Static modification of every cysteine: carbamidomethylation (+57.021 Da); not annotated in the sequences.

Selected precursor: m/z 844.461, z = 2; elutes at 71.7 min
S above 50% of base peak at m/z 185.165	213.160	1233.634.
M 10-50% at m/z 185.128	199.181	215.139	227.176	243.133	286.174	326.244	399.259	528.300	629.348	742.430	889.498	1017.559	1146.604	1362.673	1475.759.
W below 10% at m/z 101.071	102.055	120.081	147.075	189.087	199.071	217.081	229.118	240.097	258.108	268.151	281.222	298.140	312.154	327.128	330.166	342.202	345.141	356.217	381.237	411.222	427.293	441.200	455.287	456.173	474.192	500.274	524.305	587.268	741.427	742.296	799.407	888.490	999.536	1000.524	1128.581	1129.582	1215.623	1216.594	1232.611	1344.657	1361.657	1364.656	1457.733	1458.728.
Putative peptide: VLLESEQFLTELTR[Label:13C(6)15N(4)]
Chance of being right: 99%
Modified residues: a heavy SILAC label on R14 | Calculated monoisotopic mass: 1686.9068 Da | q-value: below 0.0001 | From protein: Signal recognition particle 14 kDa protein (SRP14, P37108) | Location: 2-15 | Organism: Homo sapiens | Measured neutral mass: 1686.907 Da | Order not shown by the fragments: V1-L2
Identified fragments:
| m/z | ion |
|---|---|
| 213.160 | b2 |
| 185.165 | a2 |
| 1233.634 | y10 |
| 889.498 | y7 |
| 1362.673 | y11 |
| 629.348 | y5 |
| 1017.559 | y8 |
| 742.430 | y6 |
| 243.133 | LE internal |
| 1475.759 | y12 |
| 326.244 | b3 |
| 399.259 | y3 |
| 1146.604 | y9 |
| 185.128 | y1 |
| 215.139 | LT internal |
| 528.300 | y4 |
| 286.174 | y2 |
| 199.181 | LL-CO internal |
| 227.176 | LL internal |
| 217.081 | ES internal |
| 1344.657 | y11-H2O |
| 1000.524 | y8-NH3 |
| 345.141 | SEQ internal |
| 356.217 | LLE internal |
| 199.071 | ES-H2O internal |
| 330.166 | LES internal |
| 312.154 | LES-H2O internal |
| 455.287 | b4 |
| 120.081 | imm(F) |
| 102.055 | imm(E) |
| 258.108 | EQ internal |
| 1458.728 | y12-NH3 |
| 427.293 | a4 |
| 101.071 | imm(Q) |
| 327.128 | SEQ-H2O internal |
| 524.305 | b5-H2O |
| 500.274 | y8-H2O++ |
| 189.087 | ES-CO internal |
| 1215.623 | y10-H2O |
| 1129.582 | y9-NH3 |
| 1128.581 | y9-H2O |
| 240.097 | EQ-H2O internal |

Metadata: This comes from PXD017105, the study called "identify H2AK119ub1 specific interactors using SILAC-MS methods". The sample was taken from Homo sapiens. Recorded for this sample: strain: HEK293T; material: nuclear extract pull-down; extract: mononucleosome pull-down, in-gel digest; bait: H2AK119ub1 mononucleosome and unmodified H2A mononucleosome mixed. Digest: trypsin. Instrument: Q Exactive; fragmentation: HCD.